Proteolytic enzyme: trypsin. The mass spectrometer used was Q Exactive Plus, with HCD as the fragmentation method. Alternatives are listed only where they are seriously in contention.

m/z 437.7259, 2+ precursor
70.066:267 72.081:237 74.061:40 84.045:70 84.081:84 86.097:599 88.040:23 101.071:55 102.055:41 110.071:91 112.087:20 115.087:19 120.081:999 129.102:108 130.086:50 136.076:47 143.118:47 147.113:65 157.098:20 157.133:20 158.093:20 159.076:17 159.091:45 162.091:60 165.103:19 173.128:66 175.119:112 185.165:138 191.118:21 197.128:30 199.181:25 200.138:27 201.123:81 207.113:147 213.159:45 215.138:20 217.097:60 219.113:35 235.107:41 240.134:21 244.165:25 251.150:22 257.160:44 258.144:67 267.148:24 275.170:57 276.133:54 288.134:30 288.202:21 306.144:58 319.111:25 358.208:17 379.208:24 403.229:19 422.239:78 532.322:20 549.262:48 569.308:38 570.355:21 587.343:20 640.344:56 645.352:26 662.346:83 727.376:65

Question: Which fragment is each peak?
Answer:
147.113 → y(1)+ +K
275.170 → y(2)+ +Q
422.239 → y(3)+ +F
569.308 → y(4)+ +F
640.344 → y(5)+ +A
727.376 → y(6)+ +S
235.107 → b(2)+ +FS
306.144 → b(3)+ +A
129.102 → y(1)-H2O+
130.086 → y(1)-NH3+
257.160 → y(2)-H2O+
258.144 → y(2)-NH3+
217.097 → b(2)-H2O+
288.134 → b(3)-H2O+
207.113 → a(2)+
84.045 → immonium Q-NH3
84.081 → immonium K-NH3
101.071 → immonium Q
120.081 → immonium F

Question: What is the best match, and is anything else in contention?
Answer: FSAFFQK, probability 99%

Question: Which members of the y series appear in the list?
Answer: y1, y2, y3, y4, y5 and y6.